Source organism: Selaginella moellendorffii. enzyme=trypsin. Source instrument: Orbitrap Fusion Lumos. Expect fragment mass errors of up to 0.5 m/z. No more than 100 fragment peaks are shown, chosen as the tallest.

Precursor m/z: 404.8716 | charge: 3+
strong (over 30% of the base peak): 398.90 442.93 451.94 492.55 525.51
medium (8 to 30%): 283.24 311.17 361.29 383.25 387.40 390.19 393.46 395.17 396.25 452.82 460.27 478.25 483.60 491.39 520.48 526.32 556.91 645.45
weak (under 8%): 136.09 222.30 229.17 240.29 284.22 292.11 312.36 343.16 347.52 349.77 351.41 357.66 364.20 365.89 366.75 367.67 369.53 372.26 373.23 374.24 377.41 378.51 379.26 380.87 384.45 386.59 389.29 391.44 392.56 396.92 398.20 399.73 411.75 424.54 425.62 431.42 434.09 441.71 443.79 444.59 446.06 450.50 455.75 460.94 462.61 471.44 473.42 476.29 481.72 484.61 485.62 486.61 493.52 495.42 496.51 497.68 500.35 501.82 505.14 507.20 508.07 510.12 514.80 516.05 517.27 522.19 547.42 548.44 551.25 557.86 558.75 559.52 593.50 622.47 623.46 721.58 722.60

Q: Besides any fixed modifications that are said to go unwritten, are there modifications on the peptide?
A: No, none.

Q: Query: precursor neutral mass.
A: With 1.00728 as the proton mass, (m/z − 1.00728) × 3 = 1211.593 Da.

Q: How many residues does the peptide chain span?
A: Length: 11 residues.

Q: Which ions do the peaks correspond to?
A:
a2	283.24
b2	311.17
y8 2+	387.40
b7-H2O 2+	396.25
p-H2O 3+	398.90
y9-H2O 2+	442.93
y9 2+	451.94
b9 2+	491.39
y10 2+	525.51
y7	645.45

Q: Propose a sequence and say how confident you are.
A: {"YFEKPSGTAGR": 0.98}